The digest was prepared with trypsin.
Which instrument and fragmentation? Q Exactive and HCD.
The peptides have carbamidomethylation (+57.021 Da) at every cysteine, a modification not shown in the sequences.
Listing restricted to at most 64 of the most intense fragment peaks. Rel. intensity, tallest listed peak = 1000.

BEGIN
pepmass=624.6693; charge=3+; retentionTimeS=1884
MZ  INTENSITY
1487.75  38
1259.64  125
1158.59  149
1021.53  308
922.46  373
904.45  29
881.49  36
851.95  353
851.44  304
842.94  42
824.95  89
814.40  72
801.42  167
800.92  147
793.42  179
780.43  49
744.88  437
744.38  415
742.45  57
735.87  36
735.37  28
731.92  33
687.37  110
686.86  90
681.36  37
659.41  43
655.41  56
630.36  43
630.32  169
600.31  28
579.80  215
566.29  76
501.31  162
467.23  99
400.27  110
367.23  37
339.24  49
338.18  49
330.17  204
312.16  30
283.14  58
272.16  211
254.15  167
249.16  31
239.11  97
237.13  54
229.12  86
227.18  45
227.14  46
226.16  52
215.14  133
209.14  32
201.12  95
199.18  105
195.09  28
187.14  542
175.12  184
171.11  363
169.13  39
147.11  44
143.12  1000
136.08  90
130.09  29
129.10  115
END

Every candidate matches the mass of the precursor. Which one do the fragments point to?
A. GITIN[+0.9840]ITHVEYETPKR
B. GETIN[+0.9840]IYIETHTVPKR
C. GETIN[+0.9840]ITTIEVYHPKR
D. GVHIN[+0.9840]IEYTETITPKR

A, GITIN[+0.9840]ITHVEYETPKR.

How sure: 98%
Ion assignments: 136.08 -> immonium Y; 143.12 -> a2+; 171.11 -> b2+; 175.12 -> y1+; 187.14 -> int IT-CO; 201.12 -> int IN[+0.9840]-CO; 209.14 -> int HV-CO; 215.14 -> int IT; 226.16 -> int PK; 229.12 -> int IN[+0.9840]; 237.13 -> int HV; 239.11 -> int TH; 254.15 -> b3-H2O+; 272.16 -> b3+; 312.16 -> int TIN[+0.9840]-H2O; 330.17 -> int TIN[+0.9840]; 338.18 -> int THV; 367.23 -> b4-H2O+; 400.27 -> y3+; 467.23 -> int N[+0.9840]ITH; 501.31 -> y4+; 579.80 -> y9++; 630.32 -> y10++; 630.36 -> y5+; 686.86 -> y11++; 687.37 -> y11++ isotope; 735.37 -> y12-H2O++; 735.87 -> y12-NH3++; 744.38 -> y12++; 744.88 -> y12++ isotope; 793.42 -> y6+; 800.92 -> y13++; 801.42 -> y13++ isotope; 842.94 -> y14-NH3++; 851.44 -> y14++; 851.95 -> y14++ isotope; 904.45 -> y7-H2O+; 922.46 -> y7+; 1021.53 -> y8+; 1158.59 -> y9+; 1259.64 -> y10+; 1487.75 -> y12+